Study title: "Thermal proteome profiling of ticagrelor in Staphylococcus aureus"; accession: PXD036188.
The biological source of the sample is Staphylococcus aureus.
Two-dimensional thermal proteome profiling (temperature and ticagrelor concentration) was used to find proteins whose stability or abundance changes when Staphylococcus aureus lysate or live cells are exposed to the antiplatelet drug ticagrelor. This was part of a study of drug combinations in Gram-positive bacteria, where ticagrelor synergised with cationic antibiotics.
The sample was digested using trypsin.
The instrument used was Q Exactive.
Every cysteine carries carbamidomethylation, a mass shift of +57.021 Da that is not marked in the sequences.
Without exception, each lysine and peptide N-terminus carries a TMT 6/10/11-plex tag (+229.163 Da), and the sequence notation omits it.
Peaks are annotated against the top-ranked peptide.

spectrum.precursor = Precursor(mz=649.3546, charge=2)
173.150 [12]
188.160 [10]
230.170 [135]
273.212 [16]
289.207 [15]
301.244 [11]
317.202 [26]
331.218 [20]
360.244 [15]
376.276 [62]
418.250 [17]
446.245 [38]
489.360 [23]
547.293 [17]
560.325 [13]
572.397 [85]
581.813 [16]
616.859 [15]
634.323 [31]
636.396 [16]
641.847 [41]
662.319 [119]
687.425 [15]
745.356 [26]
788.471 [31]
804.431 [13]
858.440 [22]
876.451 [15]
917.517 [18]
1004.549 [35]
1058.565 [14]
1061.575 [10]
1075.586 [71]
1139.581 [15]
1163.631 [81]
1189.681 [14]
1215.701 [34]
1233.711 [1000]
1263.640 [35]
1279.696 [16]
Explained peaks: intact tag (230.170) | a1+ (289.207) | b1+ (317.202) | y1+ (376.276) | a2+ (418.250) | b2+ (446.245) | y2+ (489.360) | b3+ (547.293) | y3-CH4SO+ (572.397) | a4+ (634.323) | y3+ (636.396) | b4+ (662.319) | y4-CH4SO+ (687.425) | b5-CH4SO+ (745.356) | y5-CH4SO+ (788.471) | b6-CH4SO+ (858.440) | y6-CH4SO+ (917.517)
First choice: SETDM[+15.9949]LK
Estimated confidence: 99%
Mods: oxidation on M5
Theoretical neutral mass: 1296.7001 Da
Precursor error: -4.2 ppm
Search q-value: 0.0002